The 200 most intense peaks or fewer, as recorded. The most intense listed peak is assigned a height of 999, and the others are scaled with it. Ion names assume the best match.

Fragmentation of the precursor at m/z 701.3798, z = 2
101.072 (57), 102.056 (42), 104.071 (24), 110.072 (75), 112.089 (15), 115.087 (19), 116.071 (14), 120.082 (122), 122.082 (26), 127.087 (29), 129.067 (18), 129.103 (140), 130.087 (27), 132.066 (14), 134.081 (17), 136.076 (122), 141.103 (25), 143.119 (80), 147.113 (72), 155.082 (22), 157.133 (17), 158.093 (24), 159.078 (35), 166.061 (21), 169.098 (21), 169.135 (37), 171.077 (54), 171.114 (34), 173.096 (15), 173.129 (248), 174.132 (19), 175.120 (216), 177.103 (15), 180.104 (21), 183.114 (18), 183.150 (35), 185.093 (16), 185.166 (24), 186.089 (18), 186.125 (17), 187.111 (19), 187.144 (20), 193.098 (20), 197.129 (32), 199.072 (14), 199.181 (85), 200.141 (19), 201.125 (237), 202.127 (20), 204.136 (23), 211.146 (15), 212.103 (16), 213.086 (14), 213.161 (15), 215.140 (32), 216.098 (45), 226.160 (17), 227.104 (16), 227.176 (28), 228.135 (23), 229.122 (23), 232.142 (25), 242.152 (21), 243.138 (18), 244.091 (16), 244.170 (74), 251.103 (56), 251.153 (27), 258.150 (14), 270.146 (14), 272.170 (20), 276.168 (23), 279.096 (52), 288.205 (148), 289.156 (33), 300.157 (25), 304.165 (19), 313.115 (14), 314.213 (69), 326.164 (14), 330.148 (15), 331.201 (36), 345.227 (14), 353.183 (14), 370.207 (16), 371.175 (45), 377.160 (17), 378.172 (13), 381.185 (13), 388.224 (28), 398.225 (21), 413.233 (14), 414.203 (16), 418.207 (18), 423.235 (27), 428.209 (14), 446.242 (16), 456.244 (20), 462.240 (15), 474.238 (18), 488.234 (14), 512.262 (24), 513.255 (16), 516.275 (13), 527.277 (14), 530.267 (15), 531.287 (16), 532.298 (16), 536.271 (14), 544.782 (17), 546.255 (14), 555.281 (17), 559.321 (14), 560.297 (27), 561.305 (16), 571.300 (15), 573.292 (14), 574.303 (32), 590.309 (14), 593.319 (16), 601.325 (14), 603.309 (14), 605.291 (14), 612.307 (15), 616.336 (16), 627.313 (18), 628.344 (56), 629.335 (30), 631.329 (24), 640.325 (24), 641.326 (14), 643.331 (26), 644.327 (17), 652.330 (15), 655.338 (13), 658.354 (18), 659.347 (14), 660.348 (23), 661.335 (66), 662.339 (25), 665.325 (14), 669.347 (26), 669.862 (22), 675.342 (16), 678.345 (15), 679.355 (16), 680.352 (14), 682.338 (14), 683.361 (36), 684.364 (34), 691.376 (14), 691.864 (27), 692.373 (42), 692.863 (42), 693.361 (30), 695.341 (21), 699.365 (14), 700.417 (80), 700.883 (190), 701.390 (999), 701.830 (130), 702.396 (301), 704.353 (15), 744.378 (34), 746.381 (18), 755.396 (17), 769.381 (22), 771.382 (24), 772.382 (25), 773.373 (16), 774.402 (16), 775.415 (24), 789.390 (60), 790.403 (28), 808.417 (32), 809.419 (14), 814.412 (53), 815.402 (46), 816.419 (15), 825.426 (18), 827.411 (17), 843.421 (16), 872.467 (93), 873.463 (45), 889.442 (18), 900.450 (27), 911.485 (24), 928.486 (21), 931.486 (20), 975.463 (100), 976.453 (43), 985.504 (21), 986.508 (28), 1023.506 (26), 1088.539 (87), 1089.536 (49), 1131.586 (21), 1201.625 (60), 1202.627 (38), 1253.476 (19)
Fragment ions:
147.113	y1 +K
244.170	y2 +P
331.201	y3 +S
388.224	y4 +G
574.303	y5 +W
661.335	y6 +S
789.390	y7 +Q
975.463	y8 +E[Carbamidomethyl]
488.234	y8++
1088.539	y9 +I
544.782	y9++
1201.625	y10 +I
601.325	y10++
201.125	b2 +TV
314.213	b3 +I
129.103	y1-H2O
130.087	y1-NH3
370.207	y4-H2O
643.331	y6-H2O
771.382	y7-H2O
772.382	y7-NH3
536.271	y9-NH3++
183.114	b2-H2O
173.129	a2
692.373	p-H2O++
692.863	p-NH3++
101.072	immonium Q
174.132	a2 M+1
202.127	b2 M+1
662.339	y6 M+1
693.361	p-NH3++ M+1
1089.536	y9 M+1
1202.627	y10 M+1
Proposed peptides:
1. TVIIE[Carbamidomethyl]QSWGSPK - high, 90%
Elemental formula: C63H100N16O20
Precursor mass error: +10.7 ppm
Share of listed intensity explained: 23%
Protein: 60 kDa heat shock protein, mitochondrial (HSPD1, P10809)
Species: Homo sapiens
Order not fixed by the main ion series: T1-V2

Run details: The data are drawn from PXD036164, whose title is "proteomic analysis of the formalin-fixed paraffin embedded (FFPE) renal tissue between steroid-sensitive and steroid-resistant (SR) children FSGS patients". organism=Homo sapiens. Experimental condition: material: kidney biopsy, formalin-fixed paraffin-embedded; clinical group: focal segmental glomerulosclerosis (children). Proteolysis was carried out with trypsin. Fragmentation by HCD; spectra measured on Q Exactive HF.